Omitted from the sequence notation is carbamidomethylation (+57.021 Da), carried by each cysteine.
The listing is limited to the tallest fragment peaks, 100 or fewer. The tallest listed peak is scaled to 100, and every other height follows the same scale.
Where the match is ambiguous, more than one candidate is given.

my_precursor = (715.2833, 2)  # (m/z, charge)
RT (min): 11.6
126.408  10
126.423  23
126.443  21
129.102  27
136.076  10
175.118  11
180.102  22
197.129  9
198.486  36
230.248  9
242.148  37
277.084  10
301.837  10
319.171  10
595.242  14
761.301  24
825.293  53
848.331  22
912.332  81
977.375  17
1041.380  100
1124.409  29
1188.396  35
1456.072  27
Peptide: GAIM[Oxidation]ESDDM[Oxidation]EGSR
Estimated confidence: 0.99
Runners-up: none
PTMs: oxidation on M4 and oxidation on M9; Chemical formula: C53H88N16O26S2; Share of listed intensity explained: 68%; Bond coverage: 7 of 12; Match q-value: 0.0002; From protein: Alpha-aminoadipate reductase (SMACR_01210, A0A8S8ZNX2); Protein positions: 912-924; Protein's organism: Sordaria macrospora; Observed mass: 1428.552 Da; Order not fixed by the main ion series: G1-I3, M9-E10, G11-S12
Annotation: 175.118: y1, 242.148: b3, 277.084: internal-M[Oxidation]E, 319.171: y3, 595.242: y5, 761.301: y7-CH4SO, 825.293: y7, 848.331: y8-CH4SO, 912.332: y8, 977.375: y9-CH4SO, 1041.380: y9, 1124.409: y10-CH4SO, 1188.396: y10

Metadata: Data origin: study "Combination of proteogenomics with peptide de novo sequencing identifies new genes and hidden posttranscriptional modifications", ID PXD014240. The sample is from Sordaria macrospora. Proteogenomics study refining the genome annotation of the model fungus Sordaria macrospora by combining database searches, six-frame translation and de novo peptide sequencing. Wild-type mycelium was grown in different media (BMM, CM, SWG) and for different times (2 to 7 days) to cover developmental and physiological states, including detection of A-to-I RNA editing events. Recorded for this sample: strain: R19027 (wild type); genotype: wild type; genome: PRJNA391581; material: mycelium; time: 7 days; medium: BMM liquid medium; method: trypsin digestion, pH 8. Digestion: trypsin.